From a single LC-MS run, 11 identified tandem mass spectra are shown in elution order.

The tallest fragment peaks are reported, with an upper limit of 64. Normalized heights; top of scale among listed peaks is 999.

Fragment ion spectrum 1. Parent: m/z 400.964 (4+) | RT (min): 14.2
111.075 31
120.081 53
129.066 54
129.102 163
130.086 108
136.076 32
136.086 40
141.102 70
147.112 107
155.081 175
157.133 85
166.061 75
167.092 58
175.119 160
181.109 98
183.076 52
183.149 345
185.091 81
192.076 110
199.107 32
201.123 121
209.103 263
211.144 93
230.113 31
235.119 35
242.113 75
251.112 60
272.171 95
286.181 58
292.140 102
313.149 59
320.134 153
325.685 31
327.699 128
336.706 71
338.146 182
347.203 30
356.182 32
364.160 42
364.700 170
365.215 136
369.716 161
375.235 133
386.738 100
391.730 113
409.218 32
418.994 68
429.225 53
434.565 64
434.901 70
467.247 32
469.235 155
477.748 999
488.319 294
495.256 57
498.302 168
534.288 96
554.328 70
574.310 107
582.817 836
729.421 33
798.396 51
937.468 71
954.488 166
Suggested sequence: VEAHPIPEHYRPR
Est. probability: 0.99
Mods: none
Backbone bonds with an ion: 8 of 12
Protein match: Geranylgeranyl diphosphate reductase, chloroplastic (PTTT1_LOCUS1495, A0A8J9T4A5)
Location: 196-208
Peaks accounted for: 136.076 = Y immonium; 175.119 = y1; 181.109 = internal AH-CO; 183.149 = internal PI-CO; 201.123 = a2; 209.103 = internal AH; 211.144 = internal PI; 235.119 = internal HP; 272.171 = y2; 320.134 = internal EAH-H2O; 338.146 = internal EAH; 356.182 = y5-NH3++; 364.160 = internal PEH; 364.700 = y5++; 429.225 = y6++; 434.565 = y10+++; 434.901 = y10+++ isotope; 469.235 = y7-NH3++; 477.748 = y7++; 534.288 = y8++; 574.310 = y4-NH3; 582.817 = y9++; 937.468 = y7-NH3; 954.488 = y7

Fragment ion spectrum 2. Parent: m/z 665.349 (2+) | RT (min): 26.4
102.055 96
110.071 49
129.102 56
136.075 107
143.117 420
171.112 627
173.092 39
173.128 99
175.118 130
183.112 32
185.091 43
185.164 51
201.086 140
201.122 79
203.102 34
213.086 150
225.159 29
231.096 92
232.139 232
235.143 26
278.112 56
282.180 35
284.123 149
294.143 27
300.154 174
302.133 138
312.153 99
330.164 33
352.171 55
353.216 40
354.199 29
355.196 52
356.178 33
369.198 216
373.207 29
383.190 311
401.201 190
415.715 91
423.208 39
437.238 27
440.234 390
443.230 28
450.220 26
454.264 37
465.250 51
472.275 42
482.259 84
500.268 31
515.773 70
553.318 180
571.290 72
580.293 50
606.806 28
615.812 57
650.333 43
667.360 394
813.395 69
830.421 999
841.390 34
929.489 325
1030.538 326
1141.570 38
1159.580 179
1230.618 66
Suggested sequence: VAETVYNIAHGR
Est. probability: 0.99
Mods: none
Backbone bonds with an ion: 11 of 11
Peaks accounted for: 102.055 = E immonium; 110.071 = H immonium; 136.075 = Y immonium; 143.117 = a2; 171.112 = b2; 173.092 = internal AE-CO; 173.128 = internal TV-CO; 175.118 = y1; 183.112 = internal TV-H2O; 201.086 = internal AE; 201.122 = internal TV; 203.102 = internal ET-CO; 213.086 = internal ET-H2O; 231.096 = internal ET; 232.139 = y2; 278.112 = internal YN; 284.123 = internal AET-H2O; 300.154 = b3; 302.133 = internal AET; 312.153 = internal ETV-H2O; 330.164 = internal ETV; 352.171 = y3-NH3; 369.198 = y3; 373.207 = a4; 383.190 = b4-H2O; 401.201 = b4; 415.715 = y7++; 423.208 = y4-NH3; 440.234 = y4; 465.250 = y8++; 472.275 = a5; 482.259 = b5-H2O; 500.268 = b5; 515.773 = y9++; 553.318 = y5; 571.290 = y10-H2O++; 580.293 = y10++; 606.806 = y11-H2O++; 615.812 = y11++; 650.333 = y6-NH3; 667.360 = y6; 813.395 = y7-NH3; 830.421 = y7; 929.489 = y8; 1030.538 = y9; 1141.570 = y10-H2O; 1159.580 = y10; 1230.618 = y11

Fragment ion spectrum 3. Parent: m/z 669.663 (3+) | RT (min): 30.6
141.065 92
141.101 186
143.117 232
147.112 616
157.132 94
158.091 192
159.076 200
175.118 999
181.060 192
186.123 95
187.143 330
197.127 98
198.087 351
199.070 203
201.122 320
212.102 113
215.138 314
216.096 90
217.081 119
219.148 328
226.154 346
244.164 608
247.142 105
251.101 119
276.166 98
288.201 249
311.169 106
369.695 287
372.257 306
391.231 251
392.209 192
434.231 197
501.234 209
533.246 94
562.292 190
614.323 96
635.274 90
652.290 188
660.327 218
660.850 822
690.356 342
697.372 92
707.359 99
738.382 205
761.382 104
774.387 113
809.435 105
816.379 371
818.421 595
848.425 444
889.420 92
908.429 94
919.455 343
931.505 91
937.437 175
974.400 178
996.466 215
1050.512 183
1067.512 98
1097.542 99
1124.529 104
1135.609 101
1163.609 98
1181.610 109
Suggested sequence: RADGTISDLENQYGDPKK
Est. probability: 0.85
Also possible: RADGTISDLENQYGDKPK (0.05)
The peaks leave doubt about the order of one residue pair.
Mods: none
Backbone bonds with an ion: 6 of 17
Protein match: Uncharacterized protein (PTTT1_LOCUS54827, A0A8J9TG13)
Location: 114-131
Peaks accounted for for the first candidate: 147.112 = y1; 372.257 = y3; 501.234 = b5; 614.323 = b6; 690.356 = y6-NH3; 707.359 = y6; 816.379 = b8

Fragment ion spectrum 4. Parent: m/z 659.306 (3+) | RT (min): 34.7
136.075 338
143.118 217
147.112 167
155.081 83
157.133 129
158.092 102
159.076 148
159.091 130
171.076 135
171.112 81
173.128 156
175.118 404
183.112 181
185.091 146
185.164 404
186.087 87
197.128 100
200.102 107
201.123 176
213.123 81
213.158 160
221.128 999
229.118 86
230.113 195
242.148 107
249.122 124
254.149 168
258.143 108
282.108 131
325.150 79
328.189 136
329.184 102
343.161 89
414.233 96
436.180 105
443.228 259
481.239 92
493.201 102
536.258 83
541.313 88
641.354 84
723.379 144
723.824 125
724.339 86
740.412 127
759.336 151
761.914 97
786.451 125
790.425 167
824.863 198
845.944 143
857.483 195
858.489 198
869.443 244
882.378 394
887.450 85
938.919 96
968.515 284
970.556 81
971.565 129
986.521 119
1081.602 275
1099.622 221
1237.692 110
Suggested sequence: VLDMATEESDNPDLRDR
Est. probability: 0.90
Mods: none
Backbone bonds with an ion: 7 of 16
Protein match: Beta-adaptin appendage C-terminal subdomain domain-containing protein (PtAP1/2beta, B7S4C6)
Location: 511-527
Peaks accounted for: 158.092 = y1-NH3; 175.118 = y1; 185.164 = a2; 213.158 = b2; 328.189 = b3; 443.228 = y7++; 541.313 = y4-H2O; 723.824 = y12++; 759.336 = y13++; 824.863 = y14++; 882.378 = y15++; 938.919 = y16++

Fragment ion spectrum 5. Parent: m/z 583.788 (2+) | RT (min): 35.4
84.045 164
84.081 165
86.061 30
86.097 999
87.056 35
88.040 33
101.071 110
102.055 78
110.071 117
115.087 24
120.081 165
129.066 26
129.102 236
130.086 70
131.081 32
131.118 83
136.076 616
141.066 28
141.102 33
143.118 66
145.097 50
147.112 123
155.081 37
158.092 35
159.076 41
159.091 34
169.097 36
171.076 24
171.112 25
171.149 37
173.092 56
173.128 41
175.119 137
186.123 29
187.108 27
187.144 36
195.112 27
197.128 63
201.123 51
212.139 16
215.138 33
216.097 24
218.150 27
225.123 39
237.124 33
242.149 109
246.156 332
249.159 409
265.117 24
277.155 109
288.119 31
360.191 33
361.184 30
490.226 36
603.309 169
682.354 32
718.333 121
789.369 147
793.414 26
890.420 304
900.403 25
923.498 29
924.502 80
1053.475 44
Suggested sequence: LYTADLEDAR
Est. probability: 0.99
Mods: none
Backbone bonds with an ion: 9 of 9
Protein match: Ion transport domain-containing protein (PTTT1_LOCUS47098, A0A8J9X859)
Location: 136-145
Peaks accounted for: 84.045 = E-H2O immonium; 86.097 = L/I immonium; 88.040 = D immonium; 102.055 = E immonium; 136.076 = Y immonium; 145.097 = internal TA-CO; 155.081 = internal TA-H2O; 158.092 = y1-NH3; 173.092 = internal TA; 175.119 = y1; 237.124 = internal YT-CO; 246.156 = y2; 249.159 = a2; 265.117 = internal YT; 277.155 = b2; 288.119 = internal TAD; 360.191 = b3-H2O; 361.184 = y3; 490.226 = y4; 603.309 = y5; 718.333 = y6; 789.369 = y7; 890.420 = y8; 1053.475 = y9

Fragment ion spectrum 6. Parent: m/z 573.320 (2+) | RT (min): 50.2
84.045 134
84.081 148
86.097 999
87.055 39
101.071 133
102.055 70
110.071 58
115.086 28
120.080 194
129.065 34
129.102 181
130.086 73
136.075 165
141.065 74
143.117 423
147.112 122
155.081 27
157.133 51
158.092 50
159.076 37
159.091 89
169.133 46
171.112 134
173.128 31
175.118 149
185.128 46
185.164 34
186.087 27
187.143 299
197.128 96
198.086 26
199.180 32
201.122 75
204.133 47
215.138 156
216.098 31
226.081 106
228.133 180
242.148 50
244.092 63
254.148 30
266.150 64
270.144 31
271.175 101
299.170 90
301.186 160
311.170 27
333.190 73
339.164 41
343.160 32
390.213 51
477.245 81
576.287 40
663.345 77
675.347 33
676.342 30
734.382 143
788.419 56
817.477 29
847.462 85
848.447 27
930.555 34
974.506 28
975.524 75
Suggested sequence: GLGAIASVSGWK
Est. probability: 0.99
Mods: none
Backbone bonds with an ion: 9 of 11
Protein match: Uncharacterized protein (PTTT1_LOCUS22019, A0A8J9T2V9)
Location: 801-812
Peaks accounted for: 84.081 = K-NH3 immonium; 86.097 = L/I immonium; 101.071 = internal GA-CO; 129.065 = internal GA; 129.102 = y1-H2O; 130.086 = y1-NH3; 141.065 = internal AS-H2O; 143.117 = a2; 147.112 = y1; 157.133 = internal AI-CO; 159.076 = internal AS; 159.091 = W immonium; 171.112 = b2; 185.128 = internal AI; 228.133 = b3; 242.148 = internal LGA; 271.175 = a4; 299.170 = b4; 333.190 = y2; 390.213 = y3; 477.245 = y4; 663.345 = y6; 734.382 = y7; 847.462 = y8; 975.524 = y10

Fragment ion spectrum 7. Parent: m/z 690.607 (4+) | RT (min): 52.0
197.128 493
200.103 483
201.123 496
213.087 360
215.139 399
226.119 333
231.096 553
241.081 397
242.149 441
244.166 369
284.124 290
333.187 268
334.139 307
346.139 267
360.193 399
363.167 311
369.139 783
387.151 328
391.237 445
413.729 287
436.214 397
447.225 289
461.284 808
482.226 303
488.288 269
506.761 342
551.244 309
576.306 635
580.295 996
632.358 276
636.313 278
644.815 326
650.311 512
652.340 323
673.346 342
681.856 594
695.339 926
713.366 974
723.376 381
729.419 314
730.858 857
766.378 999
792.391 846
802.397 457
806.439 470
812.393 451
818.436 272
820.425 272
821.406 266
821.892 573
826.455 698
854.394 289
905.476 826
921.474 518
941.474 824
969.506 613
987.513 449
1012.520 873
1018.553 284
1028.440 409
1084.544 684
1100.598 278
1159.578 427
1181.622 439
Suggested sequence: EEQLKPVYLQAATEFADLHDKTGR
Est. probability: 0.99
Mods: none
Backbone bonds with an ion: 15 of 23
Protein match: Acetyl-coa carboxylase (ACC1, B7G7S4)
Location: 1962-1985
Peaks accounted for: 197.128 = internal PV; 200.103 = internal QA; 231.096 = a2; 241.081 = b2-H2O; 242.149 = internal QL; 333.187 = y3; 334.139 = internal FAD; 360.193 = internal PVY; 369.139 = b3-H2O; 387.151 = b3; 413.729 = y7++; 447.225 = internal FADL; 461.284 = y4; 482.226 = b4-H2O; 488.288 = internal KPVY; 506.761 = y9++; 576.306 = y5; 580.295 = y10++; 644.815 = y11++; 695.339 = y12++; 713.366 = y6; 730.858 = y13++; 766.378 = y14++; 792.391 = b14-NH3++; 806.439 = b7-H2O; 821.406 = y15-H2O++; 821.892 = y15-NH3++; 826.455 = y7; 941.474 = y8; 969.506 = b8-H2O; 987.513 = b8; 1012.520 = y9; 1100.598 = b9; 1159.578 = y10

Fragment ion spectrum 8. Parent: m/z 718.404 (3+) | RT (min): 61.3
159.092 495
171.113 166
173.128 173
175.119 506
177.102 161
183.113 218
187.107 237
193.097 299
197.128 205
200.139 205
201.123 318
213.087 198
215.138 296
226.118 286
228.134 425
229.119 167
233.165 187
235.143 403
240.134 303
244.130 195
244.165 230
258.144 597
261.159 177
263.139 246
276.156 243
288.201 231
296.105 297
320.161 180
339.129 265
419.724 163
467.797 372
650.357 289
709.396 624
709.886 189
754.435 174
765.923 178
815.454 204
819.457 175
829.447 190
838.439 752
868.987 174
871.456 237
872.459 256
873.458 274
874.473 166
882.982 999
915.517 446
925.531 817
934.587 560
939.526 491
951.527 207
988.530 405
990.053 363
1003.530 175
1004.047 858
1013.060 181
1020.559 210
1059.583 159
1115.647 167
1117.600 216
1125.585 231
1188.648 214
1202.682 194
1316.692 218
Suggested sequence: INIRPDEISSIIREQIEK
Est. probability: 0.99
Mods: none
Backbone bonds with an ion: 12 of 17
Protein match: ATP synthase subunit alpha, chloroplastic (atpA, A0T0F1)
Location: 2-19
Peaks accounted for: 200.139 = a2; 228.134 = b2; 258.144 = y2-H2O; 276.156 = y2; 419.724 = b7++; 709.396 = b6; 754.435 = b13++; 838.439 = b7; 874.473 = b15-NH3++; 882.982 = b15++; 915.517 = y7; 939.526 = b16++; 951.527 = b8; 1004.047 = b17++; 1020.559 = y17++; 1115.647 = y9; 1125.585 = b10; 1202.682 = y10

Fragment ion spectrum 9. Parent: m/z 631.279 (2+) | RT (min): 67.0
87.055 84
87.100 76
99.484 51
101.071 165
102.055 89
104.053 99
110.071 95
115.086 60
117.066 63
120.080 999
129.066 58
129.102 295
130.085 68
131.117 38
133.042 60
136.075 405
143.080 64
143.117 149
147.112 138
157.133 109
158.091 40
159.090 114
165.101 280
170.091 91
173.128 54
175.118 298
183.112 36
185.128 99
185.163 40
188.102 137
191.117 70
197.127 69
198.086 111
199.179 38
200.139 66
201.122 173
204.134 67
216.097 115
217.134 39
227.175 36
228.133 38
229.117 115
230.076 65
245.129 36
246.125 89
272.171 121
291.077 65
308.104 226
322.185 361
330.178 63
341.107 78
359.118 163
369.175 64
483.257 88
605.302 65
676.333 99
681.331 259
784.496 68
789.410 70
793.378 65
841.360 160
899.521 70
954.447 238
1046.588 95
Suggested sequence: FC[+57.0215]LC[+57.0215]PFDFR
Est. probability: 0.99
Mods: carbamidomethylation on C2 and carbamidomethylation on C4
Backbone bonds with an ion: 5 of 8
Protein match: Uncharacterized protein (PTTT1_LOCUS29582, A0A8J9TPW9)
Location: 105-113
Peaks accounted for: 120.080 = F immonium; 133.042 = C(cam) immonium; 158.091 = y1-NH3; 175.118 = y1; 308.104 = b2; 322.185 = y2; 681.331 = y5; 841.360 = y6; 954.447 = y7

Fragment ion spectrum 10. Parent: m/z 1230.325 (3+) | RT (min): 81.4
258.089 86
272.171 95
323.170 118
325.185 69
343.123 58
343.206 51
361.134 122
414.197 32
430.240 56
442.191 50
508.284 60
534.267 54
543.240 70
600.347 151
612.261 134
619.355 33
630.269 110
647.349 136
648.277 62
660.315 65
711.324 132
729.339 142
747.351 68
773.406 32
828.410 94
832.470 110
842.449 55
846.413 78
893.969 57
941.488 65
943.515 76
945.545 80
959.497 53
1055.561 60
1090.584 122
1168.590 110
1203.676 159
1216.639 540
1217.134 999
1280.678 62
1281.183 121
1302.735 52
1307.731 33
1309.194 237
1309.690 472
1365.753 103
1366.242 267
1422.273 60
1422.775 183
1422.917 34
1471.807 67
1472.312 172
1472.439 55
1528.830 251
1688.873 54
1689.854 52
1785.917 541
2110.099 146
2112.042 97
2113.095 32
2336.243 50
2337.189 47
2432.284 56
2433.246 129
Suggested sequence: SVTSGDTVVLLGKPPQPNLPC[+57.0215]PEVLFTLEGLSAPR
Est. probability: 0.99
Mods: carbamidomethylation on C21
Backbone bonds with an ion: 19 of 34
Protein match: TNase-like domain-containing protein (PHATRDRAFT_50440, B7GE46)
Location: 33-67
Peaks accounted for: 258.089 = internal PC[+57.0215]; 272.171 = y2; 323.170 = internal PPQ; 325.185 = internal PNL; 343.206 = y3; 361.134 = internal TSGD; 414.197 = b5-H2O; 430.240 = y4; 534.267 = internal PPQPN; 600.347 = y6; 630.269 = b7-H2O; 647.349 = internal PPQPNL; 648.277 = b7; 729.339 = b8-H2O; 747.351 = b8; 828.410 = b9-H2O; 846.413 = b9; 941.488 = b10-H2O; 943.515 = y9; 959.497 = b10; 1055.561 = y19++; 1090.584 = y10; 1203.676 = y11; 1216.639 = y22++; 1217.134 = y22++ isotope; 1280.678 = y23++; 1281.183 = y23++ isotope; 1302.735 = y12; 1309.194 = y24++; 1309.690 = y24++ isotope; 1365.753 = y25++; 1422.273 = y26++; 1422.775 = y26++ isotope; 1471.807 = y27++; 1472.312 = y27++ isotope; 1528.830 = y14; 1688.873 = y15; 1785.917 = y16; 2110.099 = y19; 2432.284 = y22

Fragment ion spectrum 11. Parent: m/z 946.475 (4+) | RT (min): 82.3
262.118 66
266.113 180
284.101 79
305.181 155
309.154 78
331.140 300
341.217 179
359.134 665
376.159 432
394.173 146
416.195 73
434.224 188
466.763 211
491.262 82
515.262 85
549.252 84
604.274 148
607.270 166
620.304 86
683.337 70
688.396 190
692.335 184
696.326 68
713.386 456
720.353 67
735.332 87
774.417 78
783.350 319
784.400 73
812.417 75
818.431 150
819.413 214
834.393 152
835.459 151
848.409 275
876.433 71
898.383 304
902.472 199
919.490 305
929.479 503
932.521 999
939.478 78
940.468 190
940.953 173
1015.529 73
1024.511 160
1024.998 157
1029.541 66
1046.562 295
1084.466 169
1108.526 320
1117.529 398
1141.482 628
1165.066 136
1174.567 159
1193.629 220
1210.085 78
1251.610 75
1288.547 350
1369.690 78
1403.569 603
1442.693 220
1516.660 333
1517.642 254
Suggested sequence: EGPAGANLFVYHLPHDLTDADLATAFNPFGNVISAK
Est. probability: 0.90
Mods: none
Backbone bonds with an ion: 9 of 35
Protein match: RRM domain-containing protein (PHATRDRAFT_42828, B7FPP7)
Location: 395-430
Peaks accounted for: 266.113 = b3-H2O; 305.181 = y3; 394.173 = b5-H2O; 416.195 = internal NPFG; 466.763 = y9++; 515.262 = internal PFGNV; 683.337 = b19+++; 688.396 = y7; 692.335 = b8-H2O; 818.431 = y8-NH3; 835.459 = y8; 932.521 = y9; 1029.541 = y10-NH3; 1046.562 = y10; 1108.526 = b21-H2O++; 1117.529 = b21++; 1165.066 = b22-H2O++; 1193.629 = y11; 1251.610 = b24-NH3++; 1369.690 = b13

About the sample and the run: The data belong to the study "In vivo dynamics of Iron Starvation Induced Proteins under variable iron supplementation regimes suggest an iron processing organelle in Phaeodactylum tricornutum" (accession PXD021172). Organism of origin: Phaeodactylum tricornutum. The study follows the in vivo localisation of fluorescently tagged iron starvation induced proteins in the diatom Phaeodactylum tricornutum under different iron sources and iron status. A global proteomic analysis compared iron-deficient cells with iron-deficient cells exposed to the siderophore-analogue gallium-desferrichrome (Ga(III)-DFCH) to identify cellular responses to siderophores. Sample conditions: material: cells. The proteins had been digested by trypsin. The experiment used Q Exactive Plus as its mass spectrometer.